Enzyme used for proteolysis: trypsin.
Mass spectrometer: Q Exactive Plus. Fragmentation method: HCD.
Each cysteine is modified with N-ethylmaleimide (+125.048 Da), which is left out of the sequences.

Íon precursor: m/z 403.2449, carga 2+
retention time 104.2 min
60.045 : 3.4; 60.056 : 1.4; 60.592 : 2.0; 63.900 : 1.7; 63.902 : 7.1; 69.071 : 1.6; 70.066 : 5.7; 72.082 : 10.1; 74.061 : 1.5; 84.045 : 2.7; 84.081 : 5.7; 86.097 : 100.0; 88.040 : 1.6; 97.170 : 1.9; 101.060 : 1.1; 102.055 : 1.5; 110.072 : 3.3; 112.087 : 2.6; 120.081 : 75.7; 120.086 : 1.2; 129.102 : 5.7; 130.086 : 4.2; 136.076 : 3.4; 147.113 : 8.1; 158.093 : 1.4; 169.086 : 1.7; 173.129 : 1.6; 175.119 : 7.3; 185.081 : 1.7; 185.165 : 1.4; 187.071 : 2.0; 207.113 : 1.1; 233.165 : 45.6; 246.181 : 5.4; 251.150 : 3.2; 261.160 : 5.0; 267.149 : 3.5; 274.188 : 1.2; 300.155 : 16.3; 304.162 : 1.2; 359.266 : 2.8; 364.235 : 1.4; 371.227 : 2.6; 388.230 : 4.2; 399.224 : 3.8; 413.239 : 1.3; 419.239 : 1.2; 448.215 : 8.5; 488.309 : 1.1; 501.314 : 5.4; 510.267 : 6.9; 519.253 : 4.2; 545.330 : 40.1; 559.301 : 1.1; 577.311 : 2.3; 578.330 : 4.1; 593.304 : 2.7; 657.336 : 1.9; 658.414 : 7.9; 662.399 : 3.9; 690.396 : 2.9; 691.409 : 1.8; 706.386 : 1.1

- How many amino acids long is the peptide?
  It has 7 residues.

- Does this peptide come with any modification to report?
  None.

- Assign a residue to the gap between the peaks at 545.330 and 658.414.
  Difference 113.084, in line with leucine or isoleucine (L/I) (residue mass 113.084).

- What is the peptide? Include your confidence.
  FIGELVK
Probability: 99%

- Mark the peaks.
  imm L/I: 86.097
imm F: 120.081
a2: 233.165
y5: 545.330
internal IGE: 300.155
imm V: 72.082
y1: 147.113
y6: 658.414
y1-H2O: 129.102
imm K-NH3: 84.081
y2: 246.181
b2: 261.160
y1-NH3: 130.086
internal GELV: 399.224
y3: 359.266
imm E-H2O: 84.045
internal GE: 187.071
imm E: 102.055
internal IGEL: 413.239
y4: 488.309
Another precursor seems to contribute: IHLVDLAGSER, 3+, precursor 403.89. Ions: y1 175.119, b2 251.150, y2 304.162, b3 364.235, y4 448.215, y5 519.253, b5 578.330, b6 691.409